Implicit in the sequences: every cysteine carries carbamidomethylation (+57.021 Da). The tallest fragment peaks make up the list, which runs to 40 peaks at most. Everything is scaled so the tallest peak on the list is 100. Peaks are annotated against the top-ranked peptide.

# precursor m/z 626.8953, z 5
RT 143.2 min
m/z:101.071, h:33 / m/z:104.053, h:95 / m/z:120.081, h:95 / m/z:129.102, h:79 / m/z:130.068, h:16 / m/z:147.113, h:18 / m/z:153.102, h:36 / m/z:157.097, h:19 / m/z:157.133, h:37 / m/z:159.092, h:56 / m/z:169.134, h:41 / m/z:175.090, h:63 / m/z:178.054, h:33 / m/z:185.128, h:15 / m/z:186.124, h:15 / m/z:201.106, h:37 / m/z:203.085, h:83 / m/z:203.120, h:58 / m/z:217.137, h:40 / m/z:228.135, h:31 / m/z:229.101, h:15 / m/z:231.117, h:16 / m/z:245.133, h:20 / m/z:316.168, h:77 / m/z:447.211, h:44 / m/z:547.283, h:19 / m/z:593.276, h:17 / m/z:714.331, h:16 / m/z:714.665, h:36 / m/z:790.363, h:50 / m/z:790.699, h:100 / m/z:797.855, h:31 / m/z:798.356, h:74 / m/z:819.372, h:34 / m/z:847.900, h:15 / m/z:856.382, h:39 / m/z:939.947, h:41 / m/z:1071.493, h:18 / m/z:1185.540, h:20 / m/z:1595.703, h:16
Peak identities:
147.113 y1+ +K
797.855 y11++
939.947 y14++ +GKV
714.331 y16+++ +FD
790.363 y18+++ +PM
819.372 y19+++ +S
203.085 b2+ +MA
316.168 b3+ +I
447.211 b4+ +M
129.102 y1-H2O+
856.382 y6-H2O+
175.090 a2+
157.133 int(AI-CO)
185.128 int(AI)
186.124 int(GK)
201.106 int(PM-CO)
203.120 int(MV-CO)
217.137 int(IM-CO)
228.135 int(VQ)
229.101 int(PM)
231.117 int(MV)
245.133 int(IM)
101.071 imm Q
104.053 imm M
120.081 imm F
159.092 imm W
714.665 y16+++ isotope
790.699 y18+++ isotope
798.356 y11++ isotope
Leading candidate: MAIMVQSPMFDGKVPHWYHFSCFWK selected as M+1
Certainty: 90%
Modified residues: only the fixed ones
Formula: C148H205N35O33S4
Cleavages seen: 9 of 24
Protein match: Poly [ADP-ribose] polymerase 1 (PARP1, P09874)
Protein positions: 35-59
Organism: Homo sapiens

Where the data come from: The sample comes from Homo sapiens. Cleaved with trypsin. Frag. method: HCD.